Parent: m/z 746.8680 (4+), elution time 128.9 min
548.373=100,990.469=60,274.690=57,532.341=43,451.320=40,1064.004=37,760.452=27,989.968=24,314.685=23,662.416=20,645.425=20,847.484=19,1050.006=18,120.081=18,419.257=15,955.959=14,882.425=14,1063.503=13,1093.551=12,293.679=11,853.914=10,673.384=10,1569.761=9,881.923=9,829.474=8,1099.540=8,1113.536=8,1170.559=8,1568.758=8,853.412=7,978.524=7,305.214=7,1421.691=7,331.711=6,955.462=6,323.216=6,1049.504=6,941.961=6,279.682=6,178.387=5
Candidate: [+304.2071]-NLIDSMDQEAFHGFS[+79.9663]FVNPK[+304.2071]
Estimated probability: 0.99
Formula: C119[13C]14H201N28[15N]4O41PS | Calculated monoisotopic mass: 2983.4436 Da | Precursor error: -0.2 ppm | Explained intensity: 69% | Bonds covered: 16 of 19 | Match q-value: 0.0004 | Protein: Protein kinase C delta type (Prkcd, P28867) | Protein positions: 648-667 | Organism: Mus musculus | Measured neutral mass: 2983.443 Da | Order not shown by the fragments: E9-A10, S15-V17
Fragment assignments:
120.081 imm F
274.690 y2^2
305.214 whole tag
331.711 y3^2
419.257 b1
451.320 y1
532.341 b2
548.373 y2
645.425 b3
662.416 y3
760.452 b4
829.474 b5-18
847.484 b5
853.412 b12^2
853.914 b12^2 M+1
881.923 b13^2
882.425 y12^2
955.462 b14^2
978.524 b6
989.968 b15-98^2
1063.503 b16-98^2
1093.551 b7
1421.691 b10
1568.758 b11
1569.761 b11 M+1

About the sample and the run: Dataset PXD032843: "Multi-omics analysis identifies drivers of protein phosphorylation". The analysed material came from Mus musculus. Sample details: strain: Collaborative Cross strains (mixed in multiplex); material: kidney; treatment: fasted 6 hours; extract: Fe-NTA phosphopeptide enrichment; multiplexed samples: male and female mice of 58 Collaborative Cross strains plus pooled reference. Proteins were digested with trypsin. Fragmentation technique: HCD.